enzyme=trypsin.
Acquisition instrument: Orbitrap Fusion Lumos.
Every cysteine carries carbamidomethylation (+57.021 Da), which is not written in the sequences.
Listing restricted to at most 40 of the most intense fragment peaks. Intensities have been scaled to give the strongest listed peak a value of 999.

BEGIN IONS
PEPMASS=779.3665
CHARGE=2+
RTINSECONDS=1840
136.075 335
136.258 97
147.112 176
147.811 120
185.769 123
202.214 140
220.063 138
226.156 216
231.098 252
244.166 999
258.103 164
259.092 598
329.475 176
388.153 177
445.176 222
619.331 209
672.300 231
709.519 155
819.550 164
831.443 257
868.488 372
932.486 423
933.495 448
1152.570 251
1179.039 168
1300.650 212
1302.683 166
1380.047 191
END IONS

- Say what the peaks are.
  244.166: y2, 259.092: b2, 933.495: y8 isotope, 932.486: y8, 868.488: y8-CH4SO, 136.075: Y immonium, 831.443: y7, 231.098: a2, 1152.570: y10, 445.176: b4-H2O, 226.156: y2-H2O, 388.153: b3-H2O, 147.112: y1

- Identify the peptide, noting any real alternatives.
  EEFGYTNVM(ox)QVPK
P(correct): 0.99

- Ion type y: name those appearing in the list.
  y1, y2, y7, y8 and y10.

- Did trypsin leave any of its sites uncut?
  It has none.

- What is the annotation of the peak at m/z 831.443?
  Peak at m/z 831.443, assigned y7: the last 7 residues (NVMQVPK), charge 1+.